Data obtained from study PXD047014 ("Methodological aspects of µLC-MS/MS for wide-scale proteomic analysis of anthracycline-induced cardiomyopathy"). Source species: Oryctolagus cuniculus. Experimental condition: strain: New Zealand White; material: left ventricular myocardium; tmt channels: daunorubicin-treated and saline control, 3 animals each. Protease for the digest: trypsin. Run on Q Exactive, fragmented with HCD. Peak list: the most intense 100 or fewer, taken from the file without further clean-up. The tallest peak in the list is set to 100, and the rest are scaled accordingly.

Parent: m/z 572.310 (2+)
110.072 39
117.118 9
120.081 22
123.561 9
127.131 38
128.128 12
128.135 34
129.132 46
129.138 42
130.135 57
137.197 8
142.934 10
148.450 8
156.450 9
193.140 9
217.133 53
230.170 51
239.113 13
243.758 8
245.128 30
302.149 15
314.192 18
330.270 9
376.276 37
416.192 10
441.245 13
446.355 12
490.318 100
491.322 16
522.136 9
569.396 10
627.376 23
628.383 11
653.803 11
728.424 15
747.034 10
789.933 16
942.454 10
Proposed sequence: PFGNTHNK(tmt)
Estimated confidence: near certain
Competing matches: none in contention
Modified residues: a TMT 6/10/11-plex tag on K8 | Chemical formula: C48[13C]4H79N14[15N]O14 | Theoretical neutral mass: 1142.6035 Da | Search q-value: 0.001 | From protein: Creatine kinase M-type (CKM, P00563) | Location: 2-9 | Order taken from the database: P1-F2
Labelled peaks:
376.276: y1
490.318: y2
627.376: y3
728.424: y4
245.128: b2
302.149: b3
416.192: b4
441.245: y6-18^2
217.133: a2
239.113: internal-TH
110.072: imm(H)
120.081: imm(F)
230.170: whole tag
127.131: tag reporter
128.128: tag reporter
128.135: tag reporter
129.132: tag reporter
129.138: tag reporter
130.135: tag reporter
491.322: y2 iso1
628.383: y3 iso1